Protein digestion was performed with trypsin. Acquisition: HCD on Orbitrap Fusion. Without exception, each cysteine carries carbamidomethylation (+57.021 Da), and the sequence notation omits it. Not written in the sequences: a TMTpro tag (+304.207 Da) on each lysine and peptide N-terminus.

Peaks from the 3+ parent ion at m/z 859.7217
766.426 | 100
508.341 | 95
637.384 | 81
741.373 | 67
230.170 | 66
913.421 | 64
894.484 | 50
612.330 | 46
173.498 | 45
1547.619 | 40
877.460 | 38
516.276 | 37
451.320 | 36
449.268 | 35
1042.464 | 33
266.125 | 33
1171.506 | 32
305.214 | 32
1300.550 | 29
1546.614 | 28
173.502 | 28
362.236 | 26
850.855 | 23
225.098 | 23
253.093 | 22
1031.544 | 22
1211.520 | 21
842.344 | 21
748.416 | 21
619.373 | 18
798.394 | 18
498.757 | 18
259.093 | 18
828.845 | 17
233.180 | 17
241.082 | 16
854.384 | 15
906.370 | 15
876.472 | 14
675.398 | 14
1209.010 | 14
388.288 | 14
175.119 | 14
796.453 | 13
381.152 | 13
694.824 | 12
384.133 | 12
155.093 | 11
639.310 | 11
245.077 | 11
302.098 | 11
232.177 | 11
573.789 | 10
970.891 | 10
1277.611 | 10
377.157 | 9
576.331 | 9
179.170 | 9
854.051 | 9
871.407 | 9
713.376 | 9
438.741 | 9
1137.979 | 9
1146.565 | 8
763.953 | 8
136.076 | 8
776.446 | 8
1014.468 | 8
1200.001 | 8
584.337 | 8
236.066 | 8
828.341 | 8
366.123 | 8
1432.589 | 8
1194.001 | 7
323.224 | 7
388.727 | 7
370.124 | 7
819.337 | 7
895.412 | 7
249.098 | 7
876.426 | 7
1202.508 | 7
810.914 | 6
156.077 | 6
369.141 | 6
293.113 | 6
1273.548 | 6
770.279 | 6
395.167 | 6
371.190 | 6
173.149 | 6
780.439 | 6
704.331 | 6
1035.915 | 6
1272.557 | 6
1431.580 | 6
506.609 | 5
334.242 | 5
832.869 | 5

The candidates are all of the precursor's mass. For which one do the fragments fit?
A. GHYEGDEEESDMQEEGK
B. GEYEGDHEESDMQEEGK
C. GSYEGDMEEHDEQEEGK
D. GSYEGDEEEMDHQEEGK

D
Matched b and y ions stand at 9 for A, 9 for B, 15 for C and 26 for D.

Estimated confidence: 0.99
Matched peaks: Y immonium (136.08) | DH-CO internal (225.10) | EE-H2O internal (241.08) | DE internal (245.08) | DH internal (253.09) | EE internal (259.09) | HQ internal (266.13) | YE internal (293.11) | EGD internal (302.10) | intact tag (305.21) | a1 (334.24) | b1 (362.24) | HQE-H2O internal (377.16) | DHQ internal (381.15) | MDH internal (384.13) | HQE internal (395.17) | y5-H2O^2+ (438.74) | b2 (449.27) | y1 (451.32) | y2 (508.34) | y6^2+ (516.28) | y7^2+ (573.79) | a3 (584.34) | b3 (612.33) | y3-H2O (619.37) | y3 (637.38) | y8^2+ (639.31) | y9-H2O^2+ (694.82) | a4 (713.38) | b4 (741.37) | y4-H2O (748.42) | y4 (766.43) | b5 (798.39) | y11^2+ (832.87) | b12^2+ (842.34) | p-NH3^3+ (854.05) | p-NH3^3+ 13C (854.38) | y5-H2O (876.47) | y5-NH3 (877.46) | y5 (894.48) | b6-H2O (895.41) | b13^2+ (906.37) | b6 (913.42) | b14^2+ (970.89) | a7 (1014.47) | y6 (1031.54) | b7 (1042.46) | y7 (1146.57) | b8 (1171.51) | a9 (1272.56) | y8 (1277.61) | b9 (1300.55) | b10 (1431.58) | b10 13C (1432.59) | b11 (1546.61) | b11 13C (1547.62)